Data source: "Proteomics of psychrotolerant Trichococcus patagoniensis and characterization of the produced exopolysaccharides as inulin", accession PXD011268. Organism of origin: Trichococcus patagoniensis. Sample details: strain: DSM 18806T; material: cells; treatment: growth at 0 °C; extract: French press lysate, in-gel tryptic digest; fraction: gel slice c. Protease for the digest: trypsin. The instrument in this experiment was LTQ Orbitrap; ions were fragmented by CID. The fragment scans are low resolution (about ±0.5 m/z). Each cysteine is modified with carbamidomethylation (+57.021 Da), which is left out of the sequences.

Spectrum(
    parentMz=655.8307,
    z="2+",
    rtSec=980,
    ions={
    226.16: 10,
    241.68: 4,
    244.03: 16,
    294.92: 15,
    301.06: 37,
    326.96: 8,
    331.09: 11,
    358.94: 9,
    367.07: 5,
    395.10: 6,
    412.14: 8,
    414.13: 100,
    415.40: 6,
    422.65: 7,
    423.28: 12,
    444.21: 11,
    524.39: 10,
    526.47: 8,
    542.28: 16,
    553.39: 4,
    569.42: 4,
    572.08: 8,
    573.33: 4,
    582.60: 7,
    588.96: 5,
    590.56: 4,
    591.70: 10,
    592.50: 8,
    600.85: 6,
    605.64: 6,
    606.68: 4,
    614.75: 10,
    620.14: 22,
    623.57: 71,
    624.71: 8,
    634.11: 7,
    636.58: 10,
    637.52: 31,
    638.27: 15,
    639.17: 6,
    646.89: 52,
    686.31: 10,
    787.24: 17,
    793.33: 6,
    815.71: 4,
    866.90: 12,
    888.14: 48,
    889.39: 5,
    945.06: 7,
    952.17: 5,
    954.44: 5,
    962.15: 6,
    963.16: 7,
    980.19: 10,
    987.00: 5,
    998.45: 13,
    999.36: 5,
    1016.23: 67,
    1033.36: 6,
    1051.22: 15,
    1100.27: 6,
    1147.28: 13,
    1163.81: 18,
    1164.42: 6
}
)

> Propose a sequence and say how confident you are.
M[+15.9949]M[+15.9949]QTTNQIALK
How sure: 99%

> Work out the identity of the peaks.
331.09 y3, 444.21 y4, 572.08 y5, 686.31 y6, 787.24 y7, 888.14 y8, 1016.23 y9, 294.92 b2, 980.19 b8, 1051.22 b9, 1164.42 b10, 998.45 y9-H2O, 962.15 b8-H2O, 963.16 b8-NH3, 1033.36 b9-H2O, 1147.28 b10-NH3, 395.10 a3, 952.17 a8, 646.89 prec-H2O^2+

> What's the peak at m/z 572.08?
That peak, m/z 572.08, is y5: the last 5 residues (QIALK), charge 1+.